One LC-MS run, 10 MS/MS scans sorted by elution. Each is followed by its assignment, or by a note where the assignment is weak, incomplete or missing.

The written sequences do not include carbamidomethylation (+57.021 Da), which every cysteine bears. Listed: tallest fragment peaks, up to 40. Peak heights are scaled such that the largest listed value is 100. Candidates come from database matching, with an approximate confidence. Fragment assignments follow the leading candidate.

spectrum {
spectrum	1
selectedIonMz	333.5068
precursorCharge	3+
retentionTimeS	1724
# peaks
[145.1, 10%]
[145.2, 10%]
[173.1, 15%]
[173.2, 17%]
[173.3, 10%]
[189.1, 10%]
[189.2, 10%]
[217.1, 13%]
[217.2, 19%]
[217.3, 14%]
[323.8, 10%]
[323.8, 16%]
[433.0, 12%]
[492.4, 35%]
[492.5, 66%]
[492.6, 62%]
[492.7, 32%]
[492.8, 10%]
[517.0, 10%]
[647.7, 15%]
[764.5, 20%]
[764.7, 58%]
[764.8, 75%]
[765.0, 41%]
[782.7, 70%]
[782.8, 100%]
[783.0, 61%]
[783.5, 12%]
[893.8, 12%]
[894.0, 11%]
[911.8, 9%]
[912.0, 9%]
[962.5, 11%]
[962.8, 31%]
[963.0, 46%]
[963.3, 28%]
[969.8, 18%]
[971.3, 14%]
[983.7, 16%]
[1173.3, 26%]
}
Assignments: no ion series assigned
Candidate: not identified

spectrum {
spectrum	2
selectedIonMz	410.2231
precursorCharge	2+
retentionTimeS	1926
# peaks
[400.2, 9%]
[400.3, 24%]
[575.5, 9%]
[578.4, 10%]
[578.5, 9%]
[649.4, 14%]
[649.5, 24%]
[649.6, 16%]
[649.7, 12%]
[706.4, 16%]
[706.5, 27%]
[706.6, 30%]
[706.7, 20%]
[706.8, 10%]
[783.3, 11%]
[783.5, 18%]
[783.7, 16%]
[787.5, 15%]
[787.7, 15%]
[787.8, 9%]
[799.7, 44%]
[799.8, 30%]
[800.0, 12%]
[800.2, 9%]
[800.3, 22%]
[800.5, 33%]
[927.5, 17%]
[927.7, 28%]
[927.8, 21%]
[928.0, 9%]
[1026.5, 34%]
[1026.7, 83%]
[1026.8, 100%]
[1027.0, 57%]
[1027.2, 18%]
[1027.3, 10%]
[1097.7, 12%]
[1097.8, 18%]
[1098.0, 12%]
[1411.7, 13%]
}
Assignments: no ion series assigned
Candidate: none found

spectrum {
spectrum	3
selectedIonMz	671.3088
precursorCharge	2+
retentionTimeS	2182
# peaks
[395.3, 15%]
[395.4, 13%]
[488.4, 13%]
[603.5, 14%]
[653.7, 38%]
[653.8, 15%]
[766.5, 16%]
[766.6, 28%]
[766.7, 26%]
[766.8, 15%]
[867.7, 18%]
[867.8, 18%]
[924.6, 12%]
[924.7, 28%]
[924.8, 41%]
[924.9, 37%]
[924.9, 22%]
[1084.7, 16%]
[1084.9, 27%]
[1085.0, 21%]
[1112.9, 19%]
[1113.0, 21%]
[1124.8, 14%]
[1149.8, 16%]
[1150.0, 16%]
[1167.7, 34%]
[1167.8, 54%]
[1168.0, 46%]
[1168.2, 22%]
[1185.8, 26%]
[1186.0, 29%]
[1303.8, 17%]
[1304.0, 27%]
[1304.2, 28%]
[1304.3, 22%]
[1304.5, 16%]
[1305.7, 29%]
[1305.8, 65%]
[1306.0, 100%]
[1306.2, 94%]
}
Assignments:
m/z 603.5: y5
m/z 766.6: y6 +Y
m/z 867.8: y7 +T
m/z 924.8: y8 +G
m/z 1084.9: y9 +C
m/z 1186.0: y10 +T
Candidate: VGTCGTYNNDIK (highly likely, 90%)
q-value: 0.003
Residues the ladder does not order: V1-G2, N8-K12

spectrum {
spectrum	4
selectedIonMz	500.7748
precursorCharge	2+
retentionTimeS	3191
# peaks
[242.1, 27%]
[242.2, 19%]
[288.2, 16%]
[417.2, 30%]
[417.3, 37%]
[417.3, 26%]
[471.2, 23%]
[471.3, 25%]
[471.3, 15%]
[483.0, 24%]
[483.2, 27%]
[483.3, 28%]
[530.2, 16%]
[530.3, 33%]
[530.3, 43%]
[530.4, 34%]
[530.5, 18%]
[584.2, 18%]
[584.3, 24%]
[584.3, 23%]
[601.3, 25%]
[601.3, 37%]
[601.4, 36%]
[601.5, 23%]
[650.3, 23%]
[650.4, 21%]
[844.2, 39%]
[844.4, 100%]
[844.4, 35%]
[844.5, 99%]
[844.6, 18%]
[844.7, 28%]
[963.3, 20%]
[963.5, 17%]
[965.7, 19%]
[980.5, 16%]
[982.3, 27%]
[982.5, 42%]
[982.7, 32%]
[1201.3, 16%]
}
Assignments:
m/z 288.2: y2 +LR
m/z 417.3: y3 +E
m/z 530.3: y4 +L
m/z 471.3: b4
m/z 584.3: b5 +L
Candidate: ENNILELR (about even, 45%)

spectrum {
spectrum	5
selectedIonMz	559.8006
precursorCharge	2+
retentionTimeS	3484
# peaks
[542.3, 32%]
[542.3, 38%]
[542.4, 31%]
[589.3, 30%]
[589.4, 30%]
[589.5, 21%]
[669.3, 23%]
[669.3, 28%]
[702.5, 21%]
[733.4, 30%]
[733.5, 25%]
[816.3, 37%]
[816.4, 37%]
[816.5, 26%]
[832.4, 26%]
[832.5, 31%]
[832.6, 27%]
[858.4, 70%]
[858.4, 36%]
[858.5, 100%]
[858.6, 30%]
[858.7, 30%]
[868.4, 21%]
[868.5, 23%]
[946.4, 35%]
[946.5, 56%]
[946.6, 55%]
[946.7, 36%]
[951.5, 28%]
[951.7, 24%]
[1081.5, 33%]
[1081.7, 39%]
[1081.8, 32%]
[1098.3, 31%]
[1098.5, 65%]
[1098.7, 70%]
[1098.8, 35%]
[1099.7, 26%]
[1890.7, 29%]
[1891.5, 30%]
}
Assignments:
m/z 589.4: y5
m/z 702.5: y6 +I
m/z 946.5: y8 +DE
Candidate: TADEILETVK (about even, 60%)

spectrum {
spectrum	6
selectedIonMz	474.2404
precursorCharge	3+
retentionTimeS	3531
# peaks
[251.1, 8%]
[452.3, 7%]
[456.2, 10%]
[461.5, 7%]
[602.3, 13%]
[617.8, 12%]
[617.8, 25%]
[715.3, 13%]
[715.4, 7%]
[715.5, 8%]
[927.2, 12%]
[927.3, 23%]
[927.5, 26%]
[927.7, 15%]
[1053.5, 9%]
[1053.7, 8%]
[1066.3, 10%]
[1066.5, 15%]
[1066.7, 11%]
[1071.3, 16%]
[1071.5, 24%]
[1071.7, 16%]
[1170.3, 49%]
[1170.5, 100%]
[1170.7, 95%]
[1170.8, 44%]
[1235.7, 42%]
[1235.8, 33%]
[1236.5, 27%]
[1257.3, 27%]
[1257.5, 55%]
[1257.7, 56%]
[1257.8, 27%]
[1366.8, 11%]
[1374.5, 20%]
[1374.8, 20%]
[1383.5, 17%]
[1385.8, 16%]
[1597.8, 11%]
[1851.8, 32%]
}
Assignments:
m/z 602.3: y6
m/z 715.3: y7 +I
m/z 1071.5: y10 +ENI
m/z 1170.5: y11 +V
m/z 1257.7: y12 +S
m/z 251.1: b2 +YS
m/z 1053.5: y10-H2O
Candidate: YSVENIISHSGSK (about even, 60%)

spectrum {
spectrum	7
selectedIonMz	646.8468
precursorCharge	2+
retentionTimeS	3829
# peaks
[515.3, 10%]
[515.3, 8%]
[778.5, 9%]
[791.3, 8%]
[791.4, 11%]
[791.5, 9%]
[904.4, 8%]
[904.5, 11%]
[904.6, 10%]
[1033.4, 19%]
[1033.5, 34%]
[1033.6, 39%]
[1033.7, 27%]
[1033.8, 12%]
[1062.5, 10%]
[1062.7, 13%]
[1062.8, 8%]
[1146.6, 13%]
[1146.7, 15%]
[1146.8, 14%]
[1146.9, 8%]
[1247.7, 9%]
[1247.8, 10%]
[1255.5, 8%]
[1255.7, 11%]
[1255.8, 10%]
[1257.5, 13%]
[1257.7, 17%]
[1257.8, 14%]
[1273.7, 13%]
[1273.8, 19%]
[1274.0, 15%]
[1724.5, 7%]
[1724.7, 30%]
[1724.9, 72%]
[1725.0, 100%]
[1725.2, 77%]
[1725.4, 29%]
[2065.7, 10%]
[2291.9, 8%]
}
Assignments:
m/z 778.5: y6
m/z 515.3: b4
m/z 791.4: b6 +YI
m/z 904.5: b7 +L
m/z 1033.6: b8 +E
m/z 1146.7: b9 +L
Candidate: NREDYILELK (highly likely, 90%)
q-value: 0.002
Residues the ladder does not order: N1-D4, Y5-I6

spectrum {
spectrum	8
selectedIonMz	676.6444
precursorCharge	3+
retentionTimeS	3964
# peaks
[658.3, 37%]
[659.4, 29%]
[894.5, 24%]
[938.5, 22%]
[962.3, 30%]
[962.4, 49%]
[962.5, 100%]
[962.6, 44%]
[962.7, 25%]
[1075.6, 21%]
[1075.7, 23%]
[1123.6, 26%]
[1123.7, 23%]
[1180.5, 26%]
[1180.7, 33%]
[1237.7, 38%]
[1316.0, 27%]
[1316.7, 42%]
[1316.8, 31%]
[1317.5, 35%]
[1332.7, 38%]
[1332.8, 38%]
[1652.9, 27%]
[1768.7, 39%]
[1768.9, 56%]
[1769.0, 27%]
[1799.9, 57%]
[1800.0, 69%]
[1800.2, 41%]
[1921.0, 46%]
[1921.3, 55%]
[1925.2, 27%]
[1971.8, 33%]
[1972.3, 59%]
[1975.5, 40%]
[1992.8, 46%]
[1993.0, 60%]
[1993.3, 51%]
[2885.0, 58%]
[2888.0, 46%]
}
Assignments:
m/z 962.5: y8
m/z 1652.9: y13
m/z 1800.0: y14 +F
m/z 938.5: b7
m/z 1768.9: b14
Candidate: NNFDHFYKPMTDEELK (about even, 55%)

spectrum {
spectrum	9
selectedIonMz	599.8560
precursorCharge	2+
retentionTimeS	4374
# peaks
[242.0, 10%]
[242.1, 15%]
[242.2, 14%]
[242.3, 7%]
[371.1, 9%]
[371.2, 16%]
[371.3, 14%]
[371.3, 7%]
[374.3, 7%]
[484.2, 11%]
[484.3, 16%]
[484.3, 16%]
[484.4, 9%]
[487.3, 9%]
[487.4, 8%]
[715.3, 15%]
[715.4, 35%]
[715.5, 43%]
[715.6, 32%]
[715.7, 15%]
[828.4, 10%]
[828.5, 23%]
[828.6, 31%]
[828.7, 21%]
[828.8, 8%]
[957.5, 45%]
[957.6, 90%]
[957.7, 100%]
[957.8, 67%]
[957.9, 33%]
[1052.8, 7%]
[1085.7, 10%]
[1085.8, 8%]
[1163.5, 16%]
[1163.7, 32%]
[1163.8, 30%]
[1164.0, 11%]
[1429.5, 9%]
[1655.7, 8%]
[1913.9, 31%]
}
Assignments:
m/z 487.3: y4
m/z 715.5: y6 +VE
m/z 828.6: y7 +I
m/z 1085.7: y9 +EQ
m/z 371.2: b3 +LEQ
m/z 484.3: b4 +I
m/z 1052.8: b9
Candidate: LEQIVEQIVK (more likely than not, 70%); else LQEIVEQIVK (less likely, 10%)

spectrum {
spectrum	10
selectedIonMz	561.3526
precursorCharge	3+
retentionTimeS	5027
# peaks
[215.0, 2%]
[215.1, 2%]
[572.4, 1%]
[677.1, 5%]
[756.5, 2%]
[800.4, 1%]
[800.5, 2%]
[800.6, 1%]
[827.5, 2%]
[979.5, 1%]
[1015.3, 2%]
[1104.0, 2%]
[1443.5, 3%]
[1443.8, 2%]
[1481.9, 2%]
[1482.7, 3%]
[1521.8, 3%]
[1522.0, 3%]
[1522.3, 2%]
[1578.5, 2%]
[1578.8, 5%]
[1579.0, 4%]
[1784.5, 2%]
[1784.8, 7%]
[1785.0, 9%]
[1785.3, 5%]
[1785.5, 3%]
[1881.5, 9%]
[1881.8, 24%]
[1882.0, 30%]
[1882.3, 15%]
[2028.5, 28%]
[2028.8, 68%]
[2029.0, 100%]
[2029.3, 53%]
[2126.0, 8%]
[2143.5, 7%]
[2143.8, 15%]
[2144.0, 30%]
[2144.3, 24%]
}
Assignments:
m/z 572.4: y5
m/z 756.5: y7 +AL
m/z 1481.9: y14
m/z 827.5: b8
Candidate: TVGRLATQVALVLRGK (more likely than not, 65%)

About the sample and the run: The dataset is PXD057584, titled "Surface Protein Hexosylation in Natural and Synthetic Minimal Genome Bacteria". The study covers Mycoplasmoides genitalium G37 and Mycoplasma mycoides subsp. capri str. GM12. The study tests whether the surface protein hexosylation system, which uses hexoses cleaved from exogenous oligosaccharides, is conserved in minimal-genome mycoplasmas, including the synthetic minimal bacterium JCVI-Syn3A. Membrane-enriched proteins were digested and analysed by LC-MS/MS to find hexosylated peptides and sites. Recorded for this sample: strain: JCVI-Syn3A; material: membrane-enriched cell fraction; genotype: synthetic minimal genome; medium: SP4 medium with 3 mg/mL maltose; time: stationary phase; extract: trypsin/Lys-C digest, C18 cleanup. The protease here was trypsin. The spectra were recorded on LTQ Orbitrap Velos Pro. Fragment masses are of low resolution, good to about 0.5 m/z.